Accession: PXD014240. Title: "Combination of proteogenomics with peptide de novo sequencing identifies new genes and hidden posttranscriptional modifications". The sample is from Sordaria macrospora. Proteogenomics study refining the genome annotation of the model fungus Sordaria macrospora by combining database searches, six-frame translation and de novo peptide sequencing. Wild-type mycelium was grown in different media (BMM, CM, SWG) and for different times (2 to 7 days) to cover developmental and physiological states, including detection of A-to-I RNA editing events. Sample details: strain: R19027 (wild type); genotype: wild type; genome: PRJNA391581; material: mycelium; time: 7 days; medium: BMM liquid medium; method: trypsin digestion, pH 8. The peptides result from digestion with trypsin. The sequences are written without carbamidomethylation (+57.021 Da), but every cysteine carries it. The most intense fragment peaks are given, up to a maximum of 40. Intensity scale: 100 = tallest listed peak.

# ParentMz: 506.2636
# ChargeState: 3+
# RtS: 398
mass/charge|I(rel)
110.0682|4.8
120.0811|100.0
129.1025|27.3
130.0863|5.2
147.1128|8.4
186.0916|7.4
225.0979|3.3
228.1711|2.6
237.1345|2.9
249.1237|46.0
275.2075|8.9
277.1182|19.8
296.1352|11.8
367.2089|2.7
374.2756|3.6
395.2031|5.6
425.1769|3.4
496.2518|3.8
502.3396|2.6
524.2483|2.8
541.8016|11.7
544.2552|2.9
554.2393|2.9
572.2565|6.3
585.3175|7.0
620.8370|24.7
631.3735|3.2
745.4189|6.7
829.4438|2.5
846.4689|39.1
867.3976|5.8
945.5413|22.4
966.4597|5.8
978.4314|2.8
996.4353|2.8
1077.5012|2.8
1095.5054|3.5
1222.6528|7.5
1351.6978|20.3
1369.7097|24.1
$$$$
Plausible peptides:
  FEASHVTNEQVKK, probability 0.99
PTMs: none
Calculated mass: 1515.7682 Da
Mass error: +0.5 ppm
Matched intensity: 89%
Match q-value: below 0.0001
Protein match: Catalase (SMACR_06468, A0A8S8ZN54)
Position in protein: 503-515
Measured neutral mass: 1515.769 Da
Order not shown by the fragments: none
Fragment annotation:
- 120.0811: imm. F
- 249.1237: a2
- 846.4689: y7
- 129.1025: y1-H2O
- 620.8370: y11^2+
- 1369.7097: y12
- 945.5413: y8
- 1351.6978: y12-H2O
- 277.1182: b2
- 296.1352: internal ASH
- 541.8016: y9^2+
- 275.2075: y2
- 147.1128: y1
- 1222.6528: y11-H2O
- 585.3175: y10^2+
- 745.4189: y6
- 395.2031: internal ASHV
- 130.0863: y1-NH3
- 374.2756: y3
- 425.1769: internal EASH
- 225.0979: internal SH
- 631.3735: y5
- 554.2393: b5-H2O
- 237.1345: internal HV
- 228.1711: internal VK
- 502.3396: y4
- 829.4438: y7-NH3